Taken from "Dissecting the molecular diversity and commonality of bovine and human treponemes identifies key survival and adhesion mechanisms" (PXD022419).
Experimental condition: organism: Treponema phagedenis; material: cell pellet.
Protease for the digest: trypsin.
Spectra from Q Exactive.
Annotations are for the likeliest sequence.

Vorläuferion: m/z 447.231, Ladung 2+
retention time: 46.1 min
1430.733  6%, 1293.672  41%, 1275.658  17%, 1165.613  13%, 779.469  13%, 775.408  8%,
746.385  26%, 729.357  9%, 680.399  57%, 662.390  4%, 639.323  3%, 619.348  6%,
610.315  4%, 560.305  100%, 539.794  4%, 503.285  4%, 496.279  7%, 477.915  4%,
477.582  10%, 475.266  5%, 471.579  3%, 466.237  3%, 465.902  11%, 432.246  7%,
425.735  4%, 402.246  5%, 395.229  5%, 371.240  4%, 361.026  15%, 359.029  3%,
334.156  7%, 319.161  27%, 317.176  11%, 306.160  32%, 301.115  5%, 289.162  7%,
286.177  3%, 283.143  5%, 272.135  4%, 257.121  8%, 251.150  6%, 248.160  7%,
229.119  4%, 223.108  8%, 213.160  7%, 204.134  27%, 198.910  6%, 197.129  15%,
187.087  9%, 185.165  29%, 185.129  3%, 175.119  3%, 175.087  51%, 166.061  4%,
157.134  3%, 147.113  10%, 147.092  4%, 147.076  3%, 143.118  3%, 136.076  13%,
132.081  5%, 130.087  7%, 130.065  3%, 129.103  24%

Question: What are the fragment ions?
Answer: 147.113: y1 +K, 204.134: y2 +G, 319.161: y3 +D, 432.246: y4 +I, 503.285: y5 +A, 560.305: y6 +G, 746.385: y7 +W, 334.156: b2 +FW, 129.103: y1-H2O, 130.087: y1-NH3, 729.357: y7-NH3, 306.160: a2

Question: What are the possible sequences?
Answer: FWGAIDGK
Estimated probability: 99%
Likely interfering peptide: EILHQSFRPEFLNR, 4+, precursor 447.24. Ions: 175.119: y1, 289.162: y2, 402.246: y3, 775.408: y6, 1165.613: y9, 1293.672: y10, 1430.733: y11